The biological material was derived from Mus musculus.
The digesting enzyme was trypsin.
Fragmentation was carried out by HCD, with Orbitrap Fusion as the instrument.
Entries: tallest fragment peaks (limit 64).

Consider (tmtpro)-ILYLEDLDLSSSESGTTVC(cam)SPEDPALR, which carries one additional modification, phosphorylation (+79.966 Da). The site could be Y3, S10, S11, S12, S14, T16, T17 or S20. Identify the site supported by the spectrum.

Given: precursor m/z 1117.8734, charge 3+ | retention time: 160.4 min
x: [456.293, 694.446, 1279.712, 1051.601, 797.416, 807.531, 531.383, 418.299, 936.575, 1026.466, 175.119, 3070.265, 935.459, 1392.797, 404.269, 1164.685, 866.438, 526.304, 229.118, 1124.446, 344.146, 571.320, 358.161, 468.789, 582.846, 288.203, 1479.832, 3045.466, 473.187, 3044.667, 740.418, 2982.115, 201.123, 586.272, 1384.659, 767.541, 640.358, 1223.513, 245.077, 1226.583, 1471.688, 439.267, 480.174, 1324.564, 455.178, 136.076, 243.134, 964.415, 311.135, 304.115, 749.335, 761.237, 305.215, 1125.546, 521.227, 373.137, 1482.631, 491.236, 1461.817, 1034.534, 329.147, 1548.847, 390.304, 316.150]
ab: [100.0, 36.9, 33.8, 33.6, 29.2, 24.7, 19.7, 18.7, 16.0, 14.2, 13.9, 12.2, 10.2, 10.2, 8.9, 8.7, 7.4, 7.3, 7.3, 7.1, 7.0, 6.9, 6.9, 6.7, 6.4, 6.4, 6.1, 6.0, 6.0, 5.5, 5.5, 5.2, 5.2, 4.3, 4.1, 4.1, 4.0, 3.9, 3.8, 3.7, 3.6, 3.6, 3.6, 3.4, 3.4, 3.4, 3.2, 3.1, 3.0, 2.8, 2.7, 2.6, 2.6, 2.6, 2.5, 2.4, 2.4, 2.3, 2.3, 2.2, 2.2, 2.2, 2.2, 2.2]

The site is S20: (tmtpro)-ILYLEDLDLSSSESGTTVC(cam)S(ph)PEDPALR. Modification at S20 explains y8 at 964.415, y9 at 1124.446 and y10 at 1223.513; modification at T17 does not. The site that agrees with y9 at 1124.446, y10 at 1223.513 and y11 at 1324.564 is S20 and not T16. On the basis of y9 at 1124.446, y10 at 1223.513 and y11 at 1324.564, the site that fits is S20, not S14.

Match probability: 0.99
Fragment ions: 456.29: y4, 694.45: b3, 1279.71: b8, 1051.60: b6, 797.42: y7, 807.53: b4, 531.38: b2, 418.30: b1, 936.58: b5, 1026.47: y9-H3PO4, 175.12: y1, 1392.80: b9, 1164.69: b7, 866.44: y8-H3PO4, 229.12: internal-DL, 1124.45: y9, 344.15: internal-DLD, 571.32: y5, 358.16: internal-LED, 288.20: y2, 1479.83: b10, 473.19: internal-EDLD, 201.12: internal-LS, 1384.66: y13-H3PO4, 1223.51: y10, 245.08: internal-ED, 1226.58: y11-H3PO4, 1471.69: y14-H3PO4, 439.27: y4-NH3, 1324.56: y11, 136.08: imm Y, 243.13: internal-LE, 964.42: y8, 304.12: internal-SSE, 305.22: intact tag, 1125.55: y10-H3PO4, 521.23: internal-YLED, 1482.63: y13, 1461.82: b10-H2O, 1548.85: b11-H2O, 390.30: a1, 316.15: internal-DLS